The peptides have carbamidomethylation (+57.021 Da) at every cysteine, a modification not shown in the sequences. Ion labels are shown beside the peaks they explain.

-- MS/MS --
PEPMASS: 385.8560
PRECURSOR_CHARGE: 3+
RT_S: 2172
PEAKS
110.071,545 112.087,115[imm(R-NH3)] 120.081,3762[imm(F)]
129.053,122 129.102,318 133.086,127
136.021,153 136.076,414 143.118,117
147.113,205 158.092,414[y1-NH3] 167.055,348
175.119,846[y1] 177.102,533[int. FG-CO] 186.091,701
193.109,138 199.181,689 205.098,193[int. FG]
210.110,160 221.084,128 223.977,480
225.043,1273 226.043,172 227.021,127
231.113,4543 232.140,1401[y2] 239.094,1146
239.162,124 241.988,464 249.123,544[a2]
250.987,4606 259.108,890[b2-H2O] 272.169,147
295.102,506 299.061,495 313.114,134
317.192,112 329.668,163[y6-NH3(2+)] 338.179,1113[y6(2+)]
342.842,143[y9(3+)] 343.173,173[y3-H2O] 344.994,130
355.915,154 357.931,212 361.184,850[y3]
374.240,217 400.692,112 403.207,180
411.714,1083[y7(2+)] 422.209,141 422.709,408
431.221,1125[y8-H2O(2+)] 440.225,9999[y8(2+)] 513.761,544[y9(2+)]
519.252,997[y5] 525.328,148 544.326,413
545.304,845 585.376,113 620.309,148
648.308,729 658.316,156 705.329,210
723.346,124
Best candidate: EFGFRGTEGR
Assignment confidence: 99%
Competing matches: none in contention
Mods: none | Formula: C50H74N16O16 | Error: -0.6 ppm | Matched intensity: 52% | Protein: Adrenocortical dysplasia protein homolog (ACD, Q96AP0) | Protein's organism: Homo sapiens | Measured neutral mass: 1154.546 Da | Residues the ladder does not order: G6-T7

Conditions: The sample originates from Homo sapiens. The peptides come from proteins digested with trypsin. The data were collected using HCD fragmentation.